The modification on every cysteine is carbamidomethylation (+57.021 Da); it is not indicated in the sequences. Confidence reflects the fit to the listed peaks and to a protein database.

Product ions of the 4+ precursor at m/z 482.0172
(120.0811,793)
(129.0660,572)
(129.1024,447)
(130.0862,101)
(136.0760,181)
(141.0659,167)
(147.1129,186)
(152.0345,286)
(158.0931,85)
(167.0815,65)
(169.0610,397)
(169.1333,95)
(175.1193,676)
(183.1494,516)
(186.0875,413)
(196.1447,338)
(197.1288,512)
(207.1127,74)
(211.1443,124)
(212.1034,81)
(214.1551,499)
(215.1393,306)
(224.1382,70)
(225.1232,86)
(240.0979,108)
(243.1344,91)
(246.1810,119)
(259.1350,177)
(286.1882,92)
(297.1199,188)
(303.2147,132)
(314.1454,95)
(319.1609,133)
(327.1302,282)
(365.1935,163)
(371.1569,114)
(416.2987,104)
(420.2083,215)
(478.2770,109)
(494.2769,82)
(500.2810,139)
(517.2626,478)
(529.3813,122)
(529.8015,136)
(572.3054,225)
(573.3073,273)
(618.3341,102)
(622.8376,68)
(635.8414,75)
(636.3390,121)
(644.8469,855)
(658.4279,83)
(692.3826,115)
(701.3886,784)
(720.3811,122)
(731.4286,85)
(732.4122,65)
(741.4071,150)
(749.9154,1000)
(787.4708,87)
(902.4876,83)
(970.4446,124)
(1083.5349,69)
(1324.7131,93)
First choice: GQQIPLTERDEELIKR
Match confidence: 99%
Modified residues: none; Formula: C82H141N25O28; Calculated mass: 1924.0378 Da; Error: +1.0 ppm; Intensity explained: 51%; Bonds covered: 13 of 15; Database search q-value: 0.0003; Species: Treponema denticola; Order taken from the database: G1-Q2, T7-E8
Peaks accounted for: 158.0931 a2, 169.0610 b2-NH3, 175.1193 y1, 183.1494 int(IP-CO), 186.0875 b2, 197.1288 int(LT-H2O), 211.1443 int(IP), 215.1393 int(LT), 225.1232 int(EL-H2O), 243.1344 int(EL), 286.1882 y2-NH3, 297.1199 b3-NH3, 303.2147 y2, 314.1454 b3, 416.2987 y3, 500.2810 y12^3, 529.3813 y4, 529.8015 y8^2, 635.8414 y10-H2O^2, 636.3390 y10-NH3^2, 644.8469 y10^2, 658.4279 y5, 692.3826 y11-H2O^2, 701.3886 y11^2, 741.4071 y12-NH3^2, 749.9154 y12^2, 787.4708 y6, 902.4876 y7

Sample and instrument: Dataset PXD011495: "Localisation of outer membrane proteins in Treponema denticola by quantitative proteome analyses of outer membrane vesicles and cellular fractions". Derived from Treponema denticola ATCC 35405. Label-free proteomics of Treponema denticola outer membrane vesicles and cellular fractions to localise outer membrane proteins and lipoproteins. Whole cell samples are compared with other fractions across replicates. Sample details: strain: ATCC 35405. Digest: trypsin. Instrument: Q Exactive; fragmentation: HCD.